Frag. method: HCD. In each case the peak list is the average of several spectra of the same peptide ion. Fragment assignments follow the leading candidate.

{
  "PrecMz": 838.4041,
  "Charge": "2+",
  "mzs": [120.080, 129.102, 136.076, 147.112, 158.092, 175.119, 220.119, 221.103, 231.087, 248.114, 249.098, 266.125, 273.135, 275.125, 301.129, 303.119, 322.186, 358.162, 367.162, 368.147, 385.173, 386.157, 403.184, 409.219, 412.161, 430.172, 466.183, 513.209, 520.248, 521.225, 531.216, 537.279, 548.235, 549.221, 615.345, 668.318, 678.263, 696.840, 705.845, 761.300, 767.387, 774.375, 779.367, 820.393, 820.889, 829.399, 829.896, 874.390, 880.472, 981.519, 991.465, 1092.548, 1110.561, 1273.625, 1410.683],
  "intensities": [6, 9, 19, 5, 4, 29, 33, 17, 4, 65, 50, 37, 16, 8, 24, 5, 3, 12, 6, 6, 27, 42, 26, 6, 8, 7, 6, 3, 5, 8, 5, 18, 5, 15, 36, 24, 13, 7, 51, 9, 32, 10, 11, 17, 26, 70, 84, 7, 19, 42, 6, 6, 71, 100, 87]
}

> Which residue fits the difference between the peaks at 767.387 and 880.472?
A difference of 113.085 is observed; it matches leucine or isoleucine (L/I), residue mass 113.084.

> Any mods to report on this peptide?
No, none to report.

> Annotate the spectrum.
{"immonium F": 120.080, "immonium Y": 136.076, "y1-17": 158.092, "y1": 175.119, "b2-18": 248.114, "b2-17": 249.098, "b2": 266.125, "internal-HY-28": 273.135, "internal-HH": 275.125, "internal-HY": 301.129, "y2": 322.186, "b3-18": 385.173, "b3-17": 386.157, "b3": 403.184, "y3": 409.219, "internal-HYE-18": 412.161, "internal-HYE": 430.172, "y5-17": 520.248, "internal-HYET": 531.216, "y5": 537.279, "b4-18": 548.235, "b4-17": 549.221, "y6": 668.318, "b5-17": 678.263, "y12-18^2+": 696.840, "y12^2+": 705.845, "y7": 767.387, "y13^2+": 774.375, "parent-18^2+": 829.399, "parent-17^2+": 829.896, "y8": 880.472, "y9": 981.519, "b8-17": 991.465, "y10-18": 1092.548, "y10": 1110.561, "y11": 1273.625, "y12": 1410.683}

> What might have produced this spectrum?
QHHYETIVMGASFR (0.99)